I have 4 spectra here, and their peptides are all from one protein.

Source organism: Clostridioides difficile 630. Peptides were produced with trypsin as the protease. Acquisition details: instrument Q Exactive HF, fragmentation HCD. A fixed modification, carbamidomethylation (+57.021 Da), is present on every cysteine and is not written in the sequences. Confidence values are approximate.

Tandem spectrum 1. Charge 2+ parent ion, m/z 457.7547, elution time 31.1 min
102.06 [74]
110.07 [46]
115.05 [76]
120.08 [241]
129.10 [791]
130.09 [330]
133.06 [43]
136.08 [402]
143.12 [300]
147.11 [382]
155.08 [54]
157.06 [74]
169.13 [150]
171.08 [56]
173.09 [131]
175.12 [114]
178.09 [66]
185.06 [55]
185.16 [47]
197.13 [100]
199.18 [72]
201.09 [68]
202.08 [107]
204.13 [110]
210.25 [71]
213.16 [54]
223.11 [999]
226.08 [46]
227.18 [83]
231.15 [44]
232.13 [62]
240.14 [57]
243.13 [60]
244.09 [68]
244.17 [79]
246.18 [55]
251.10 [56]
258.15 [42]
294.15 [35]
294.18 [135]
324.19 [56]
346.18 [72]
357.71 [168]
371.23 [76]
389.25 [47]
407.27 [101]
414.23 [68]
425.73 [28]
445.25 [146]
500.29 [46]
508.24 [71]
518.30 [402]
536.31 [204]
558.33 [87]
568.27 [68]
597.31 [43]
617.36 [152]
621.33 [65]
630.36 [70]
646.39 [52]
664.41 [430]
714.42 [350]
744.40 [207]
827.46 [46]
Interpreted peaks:
y1 147.11
y2 294.18
y3 407.27
y4 536.31
y5 664.41
y6 827.46
y6^2+ 414.23
b2 251.10
b4 508.24
b5 621.33
y1-18 129.10
y1-17 130.09
y4-18 518.30
y5-18 646.39
y5-17^2+ 324.19
a2 223.11
int KE-18 240.14
int EL 243.13
int KE 258.15
int KEL 371.23
imm. E 102.06
imm. F 120.08
imm. Y 136.08
Leading candidate: SYKELFK
Match probability: 99%

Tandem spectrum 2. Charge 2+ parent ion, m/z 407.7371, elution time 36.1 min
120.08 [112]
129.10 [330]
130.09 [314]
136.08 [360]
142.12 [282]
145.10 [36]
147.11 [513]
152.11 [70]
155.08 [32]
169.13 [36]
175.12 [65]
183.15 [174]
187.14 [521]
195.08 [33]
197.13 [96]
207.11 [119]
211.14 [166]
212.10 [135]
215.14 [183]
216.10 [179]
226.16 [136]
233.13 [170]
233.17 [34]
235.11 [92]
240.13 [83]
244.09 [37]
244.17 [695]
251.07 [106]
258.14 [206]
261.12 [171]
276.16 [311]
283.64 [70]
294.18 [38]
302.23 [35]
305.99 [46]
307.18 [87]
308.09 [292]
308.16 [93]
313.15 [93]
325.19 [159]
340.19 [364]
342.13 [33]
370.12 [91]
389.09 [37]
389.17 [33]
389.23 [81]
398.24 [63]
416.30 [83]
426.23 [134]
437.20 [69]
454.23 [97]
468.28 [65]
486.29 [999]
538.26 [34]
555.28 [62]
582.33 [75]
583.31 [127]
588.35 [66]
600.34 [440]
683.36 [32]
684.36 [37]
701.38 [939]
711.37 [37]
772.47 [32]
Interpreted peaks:
y1 147.11
y2 276.16
y4 486.29
y5 600.34
y6 701.38
b2 215.14
b4 426.23
y1-18 129.10
y1-17 130.09
y2-18 258.14
y4-18 468.28
y5-18 582.33
y5-17 583.31
y6-17 684.36
b2-18 197.13
a2 187.14
a4 398.24
int PL-28 183.15
int PL 211.14
int NP 212.10
int TN 216.10
int TNP 313.15
int NPL 325.19
int PLE 340.19
int NPLE 454.23
Leading candidate: ITNPLEK
Match probability: 99%

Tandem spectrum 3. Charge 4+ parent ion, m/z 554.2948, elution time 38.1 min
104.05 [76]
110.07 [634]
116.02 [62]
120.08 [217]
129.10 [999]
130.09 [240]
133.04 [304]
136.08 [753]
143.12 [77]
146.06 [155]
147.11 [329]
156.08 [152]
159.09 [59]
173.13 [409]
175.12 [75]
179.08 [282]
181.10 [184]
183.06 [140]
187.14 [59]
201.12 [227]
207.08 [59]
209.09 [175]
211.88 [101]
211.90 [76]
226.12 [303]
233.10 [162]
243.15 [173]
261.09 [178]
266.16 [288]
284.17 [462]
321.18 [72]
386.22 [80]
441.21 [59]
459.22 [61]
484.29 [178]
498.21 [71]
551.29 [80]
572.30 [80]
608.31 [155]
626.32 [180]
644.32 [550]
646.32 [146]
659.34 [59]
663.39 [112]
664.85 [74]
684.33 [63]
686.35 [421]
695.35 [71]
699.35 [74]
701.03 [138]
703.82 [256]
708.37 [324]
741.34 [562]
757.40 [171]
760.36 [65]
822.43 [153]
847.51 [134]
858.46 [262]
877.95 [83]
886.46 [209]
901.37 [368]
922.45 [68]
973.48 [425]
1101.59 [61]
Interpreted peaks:
y1 147.11
y2 284.17
y4 484.29
y5 644.32
y6 757.40
y7 858.46
y8 973.48
y9^2+ 551.29
y10^2+ 608.31
y11^2+ 664.85
y12^2+ 708.37
y18^3+ 701.03
b2 201.12
b5 572.30
b6 686.35
b8 886.46
y1-18 129.10
y1-17 130.09
y2-18 266.16
y15-17^2+ 877.95
a2 173.13
int NK 243.15
int SNKE 459.22
int CSIH 498.21
imm. H 110.07
imm. C(cam) 133.04
Leading candidate: LSNKENLSLNKDTICSIHK
Match probability: 99%

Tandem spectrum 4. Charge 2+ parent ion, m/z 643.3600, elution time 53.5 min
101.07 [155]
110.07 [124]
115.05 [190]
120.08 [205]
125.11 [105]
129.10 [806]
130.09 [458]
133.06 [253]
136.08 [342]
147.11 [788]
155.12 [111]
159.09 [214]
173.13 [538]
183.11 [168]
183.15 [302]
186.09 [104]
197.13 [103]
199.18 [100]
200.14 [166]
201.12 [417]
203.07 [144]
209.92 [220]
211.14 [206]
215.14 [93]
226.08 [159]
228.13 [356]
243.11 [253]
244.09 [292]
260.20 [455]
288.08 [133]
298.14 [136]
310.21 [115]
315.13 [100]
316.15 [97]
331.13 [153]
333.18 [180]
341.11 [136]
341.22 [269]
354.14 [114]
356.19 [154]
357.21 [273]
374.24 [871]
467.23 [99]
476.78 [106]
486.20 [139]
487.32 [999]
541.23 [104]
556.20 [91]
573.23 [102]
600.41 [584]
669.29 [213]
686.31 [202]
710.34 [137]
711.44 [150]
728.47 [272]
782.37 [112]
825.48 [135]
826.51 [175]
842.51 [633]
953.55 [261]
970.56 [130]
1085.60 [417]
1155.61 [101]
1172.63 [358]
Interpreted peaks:
y1 147.11
y2 260.20
y3 374.24
y4 487.32
y5 600.41
y6 728.47
y7 842.51
y8 970.56
y9 1085.60
y10 1172.63
b2 201.12
b3 316.15
b6 686.31
y1-18 129.10
y1-17 130.09
y3-17 357.21
y6-17 711.44
y7-17 825.48
y8-17 953.55
y10-17 1155.61
b2-18 183.11
b3-18 298.14
b5-17 541.23
b6-17 669.29
b7-17 782.37
a2 173.13
int LN-28 200.14
int SD 203.07
int LN 228.13
int QN 243.11
int DQ 244.09
int SDQ 331.13
int ILN 341.22
int NQI 356.19
int DQNQ 486.20
imm. Q 101.07
Leading candidate: LSDQNQILNIK
Match probability: 99%

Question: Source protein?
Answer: Fic/Doc-related protein (CD630_31550, Q184Z4).

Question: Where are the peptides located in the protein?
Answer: LSDQNQILNIK (67-77), LSNKENLSLNKDTICSIHK (86-104), ITNPLEK (152-158), SYKELFK (241-247).

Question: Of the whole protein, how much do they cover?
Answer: 44 of 250 residues; coverage 18%.